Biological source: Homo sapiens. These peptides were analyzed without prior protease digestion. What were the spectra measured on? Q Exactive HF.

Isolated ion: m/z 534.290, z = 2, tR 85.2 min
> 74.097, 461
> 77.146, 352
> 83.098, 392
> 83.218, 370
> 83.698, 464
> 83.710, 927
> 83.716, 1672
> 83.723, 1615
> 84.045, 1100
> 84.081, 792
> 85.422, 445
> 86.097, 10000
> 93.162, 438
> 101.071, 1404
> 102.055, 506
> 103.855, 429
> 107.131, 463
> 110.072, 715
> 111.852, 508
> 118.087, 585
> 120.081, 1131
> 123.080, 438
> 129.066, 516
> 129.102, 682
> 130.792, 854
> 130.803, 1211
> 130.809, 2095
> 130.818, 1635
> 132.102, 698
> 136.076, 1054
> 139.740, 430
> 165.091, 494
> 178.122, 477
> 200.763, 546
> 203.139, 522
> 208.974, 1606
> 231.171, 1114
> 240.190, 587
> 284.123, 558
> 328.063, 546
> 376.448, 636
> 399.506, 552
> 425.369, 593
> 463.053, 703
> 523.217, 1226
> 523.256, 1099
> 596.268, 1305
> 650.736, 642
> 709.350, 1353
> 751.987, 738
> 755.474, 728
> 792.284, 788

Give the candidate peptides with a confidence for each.
THDELIQLV
Confidence: 0.95
Other contenders: none

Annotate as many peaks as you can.
84.05 = imm. E-H2O, 86.10 = imm. L/I, 101.07 = imm. Q, 102.06 = imm. E, 110.07 = imm. H, 118.09 = y1, 231.17 = y2, 596.27 = b5, 709.35 = b6

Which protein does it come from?
Rab11 family-interacting protein 1 (RAB11FIP1, Q6WKZ4), residues 1226 to 1234.

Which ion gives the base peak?
The ion at m/z 86.097 is imm. L/I, corresponding to the immonium ion of leucine or isoleucine.

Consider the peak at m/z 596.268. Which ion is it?
m/z 596.268 = b5; the first 5 residues (THDEL), charge 1+.